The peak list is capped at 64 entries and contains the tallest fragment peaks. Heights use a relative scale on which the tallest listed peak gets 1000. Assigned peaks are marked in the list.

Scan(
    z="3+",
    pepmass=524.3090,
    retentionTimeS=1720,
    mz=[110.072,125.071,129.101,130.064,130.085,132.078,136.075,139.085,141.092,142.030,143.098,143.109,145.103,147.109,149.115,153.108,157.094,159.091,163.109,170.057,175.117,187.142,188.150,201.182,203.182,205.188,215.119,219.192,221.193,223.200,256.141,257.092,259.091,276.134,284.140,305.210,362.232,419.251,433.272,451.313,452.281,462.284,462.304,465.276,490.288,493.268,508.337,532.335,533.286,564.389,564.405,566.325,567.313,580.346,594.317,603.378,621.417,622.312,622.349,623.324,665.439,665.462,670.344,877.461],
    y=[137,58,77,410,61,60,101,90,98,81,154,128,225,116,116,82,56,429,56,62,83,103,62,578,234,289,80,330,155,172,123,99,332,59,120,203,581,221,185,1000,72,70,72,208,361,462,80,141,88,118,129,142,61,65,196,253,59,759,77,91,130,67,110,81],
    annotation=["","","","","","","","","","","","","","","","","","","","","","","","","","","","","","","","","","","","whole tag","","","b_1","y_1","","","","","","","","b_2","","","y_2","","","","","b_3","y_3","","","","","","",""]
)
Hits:
#1 [iTRAQ8plex]-QVAAEFGLK[iTRAQ8plex] (confidence 40%)
Precursor neutral mass: 1569.905 Da

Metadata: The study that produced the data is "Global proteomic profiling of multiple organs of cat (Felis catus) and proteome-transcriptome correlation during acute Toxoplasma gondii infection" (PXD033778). Sample from Felis catus. Experimental condition: time: 7 days post-infection. Digestion was done with trypsin. Data acquired on TripleTOF 5600.